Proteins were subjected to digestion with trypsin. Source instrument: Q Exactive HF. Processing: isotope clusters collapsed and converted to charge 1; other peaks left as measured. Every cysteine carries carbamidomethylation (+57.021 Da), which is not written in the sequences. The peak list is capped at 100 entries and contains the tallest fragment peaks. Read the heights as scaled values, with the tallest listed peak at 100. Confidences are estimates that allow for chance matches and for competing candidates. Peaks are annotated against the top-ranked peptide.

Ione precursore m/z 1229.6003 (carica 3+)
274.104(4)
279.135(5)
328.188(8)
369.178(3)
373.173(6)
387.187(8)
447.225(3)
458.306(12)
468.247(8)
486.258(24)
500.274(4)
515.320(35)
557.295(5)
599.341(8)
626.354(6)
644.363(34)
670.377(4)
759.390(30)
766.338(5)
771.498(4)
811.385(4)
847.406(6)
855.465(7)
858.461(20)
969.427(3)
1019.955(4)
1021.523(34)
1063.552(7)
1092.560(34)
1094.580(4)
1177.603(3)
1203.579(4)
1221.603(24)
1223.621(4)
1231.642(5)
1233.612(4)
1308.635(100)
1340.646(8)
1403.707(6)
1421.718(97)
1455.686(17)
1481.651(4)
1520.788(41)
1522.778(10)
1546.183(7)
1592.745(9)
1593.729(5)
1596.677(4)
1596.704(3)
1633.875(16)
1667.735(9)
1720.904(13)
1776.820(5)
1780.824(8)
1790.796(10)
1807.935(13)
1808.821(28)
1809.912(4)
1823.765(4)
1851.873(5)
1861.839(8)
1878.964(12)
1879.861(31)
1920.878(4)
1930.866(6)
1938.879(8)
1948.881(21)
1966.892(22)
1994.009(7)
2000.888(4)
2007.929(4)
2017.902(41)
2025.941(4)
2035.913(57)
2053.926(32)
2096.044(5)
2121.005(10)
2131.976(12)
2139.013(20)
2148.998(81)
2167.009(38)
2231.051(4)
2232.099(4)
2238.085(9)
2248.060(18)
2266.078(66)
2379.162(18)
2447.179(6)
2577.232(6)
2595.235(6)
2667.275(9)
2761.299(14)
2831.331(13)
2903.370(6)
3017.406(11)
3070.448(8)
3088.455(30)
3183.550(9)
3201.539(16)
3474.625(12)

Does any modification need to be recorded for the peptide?
The answer is no.

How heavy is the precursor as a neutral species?
Neutral mass = 3 × (m/z − 1.00728) = 3685.779 Da.

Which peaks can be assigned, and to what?
* 515.320 = y5
* 644.363 = y6
* 759.390 = y7
* 858.461 = y8
* 1021.523 = y9
* 1092.560 = y10
* 1221.603 = y11
* 1308.635 = y12
* 1421.718 = y13
* 1520.788 = y14
* 1633.875 = y15
* 1720.904 = y16
* 1807.935 = y17
* 1878.964 = y18
* 1994.009 = y19
* 2232.099 = y21
* 2761.299 = y25
* 2903.370 = y27
* 3017.406 = y28
* 3088.455 = y29
* 3201.539 = y30
* 3474.625 = y33
* 328.188 = b3
* 486.258 = b5
* 599.341 = b6
* 670.377 = b7
* 855.465 = b9
* 1063.552 = b11
* 1177.603 = b12
* 1455.686 = b14
* 1592.745 = b15
* 847.406 = b16^2
* 1808.821 = b17
* 1879.861 = b18
* 1966.892 = b19
* 2053.926 = b20
* 2167.009 = b21
* 2266.078 = b22
* 2379.162 = b23
* 1233.612 = b24^2
* 2595.235 = b25
* 626.354 = y6-H2O
* 1403.707 = y13-H2O
* 3070.448 = y29-H2O
* 3183.550 = y30-H2O
* 468.247 = b5-H2O
* 1861.839 = b18-H2O
* 1948.881 = b19-H2O
* 2035.913 = b20-H2O
* 2148.998 = b21-H2O
* 2248.060 = b22-H2O
* 2577.232 = b25-H2O
* 1780.824 = a17
* 1851.873 = a18
* 2025.941 = a20
* 2139.013 = a21
* 2238.085 = a22
* 274.104 = internal DSA
* 387.187 = internal LDSA

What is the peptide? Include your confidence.
VLDSAIANAAHNYDHTDASSLVISEAYVDEGPTLK
Assignment confidence: 0.99
Alternative assignments: none in contention

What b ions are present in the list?
b3, b5, b6, b7, b9, b11, b12, b14, b15, b16, b17, b18, b19, b20, b21, b22, b23, b24 and b25.

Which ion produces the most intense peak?
Peak at m/z 1308.635, assigned y12: the last 12 residues (SEAYVDEGPTLK), charge 1+.